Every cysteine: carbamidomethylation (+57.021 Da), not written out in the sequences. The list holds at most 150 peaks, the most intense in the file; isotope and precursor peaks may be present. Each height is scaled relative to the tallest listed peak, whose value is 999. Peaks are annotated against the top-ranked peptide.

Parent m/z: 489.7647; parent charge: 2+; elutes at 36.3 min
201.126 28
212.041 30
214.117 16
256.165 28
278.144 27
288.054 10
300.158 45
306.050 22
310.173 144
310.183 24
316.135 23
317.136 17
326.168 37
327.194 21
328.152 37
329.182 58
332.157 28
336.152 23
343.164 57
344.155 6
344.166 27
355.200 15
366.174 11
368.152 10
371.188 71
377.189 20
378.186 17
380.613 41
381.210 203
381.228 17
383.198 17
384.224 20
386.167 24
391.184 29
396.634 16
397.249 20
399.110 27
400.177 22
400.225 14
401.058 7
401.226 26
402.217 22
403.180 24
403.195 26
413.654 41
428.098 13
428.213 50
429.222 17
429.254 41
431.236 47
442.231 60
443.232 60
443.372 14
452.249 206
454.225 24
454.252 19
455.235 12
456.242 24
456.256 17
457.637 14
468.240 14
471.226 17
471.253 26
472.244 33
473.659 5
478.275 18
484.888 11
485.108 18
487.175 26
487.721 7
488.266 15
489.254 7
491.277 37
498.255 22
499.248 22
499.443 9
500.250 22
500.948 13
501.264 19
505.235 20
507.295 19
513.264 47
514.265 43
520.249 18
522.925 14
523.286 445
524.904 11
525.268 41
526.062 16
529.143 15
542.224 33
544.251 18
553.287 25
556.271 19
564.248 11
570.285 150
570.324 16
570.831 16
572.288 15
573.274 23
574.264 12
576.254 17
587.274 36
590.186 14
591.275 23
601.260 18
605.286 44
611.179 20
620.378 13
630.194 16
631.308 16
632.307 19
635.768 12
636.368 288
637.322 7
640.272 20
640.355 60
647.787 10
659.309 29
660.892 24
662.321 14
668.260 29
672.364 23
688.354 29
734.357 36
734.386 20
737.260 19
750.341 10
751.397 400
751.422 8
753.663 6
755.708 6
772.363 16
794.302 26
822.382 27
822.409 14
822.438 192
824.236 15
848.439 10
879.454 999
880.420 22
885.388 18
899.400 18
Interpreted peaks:
310.17,y2
381.21,y3
452.25,y4
523.29,y5
636.37,y6
751.40,y7
822.44,y8
879.45,y9
343.16,b4
456.24,b5
734.36,y7-NH3
214.12,int(AAA)
256.17,int(IAA)
371.19,int(ADIA)
344.17,b4 13C
Plausible peptides: {"VGADIAAAYK": "very high, 99%"}
Bonds covered: 8 of 9 | Cleavage: one end was not made by the enzyme | Order not shown by the fragments: Y9-K10

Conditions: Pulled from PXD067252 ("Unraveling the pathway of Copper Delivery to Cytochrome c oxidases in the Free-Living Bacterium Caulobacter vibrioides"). The sample was obtained from Caulobacter vibrioides NA1000. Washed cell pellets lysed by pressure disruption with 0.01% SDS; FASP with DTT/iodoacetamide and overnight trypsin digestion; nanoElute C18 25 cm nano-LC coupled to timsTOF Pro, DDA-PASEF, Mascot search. Experimental condition: strain: NA1000; material: whole cells. The protease here was trypsin. Note that the instrument was timsTOF Pro.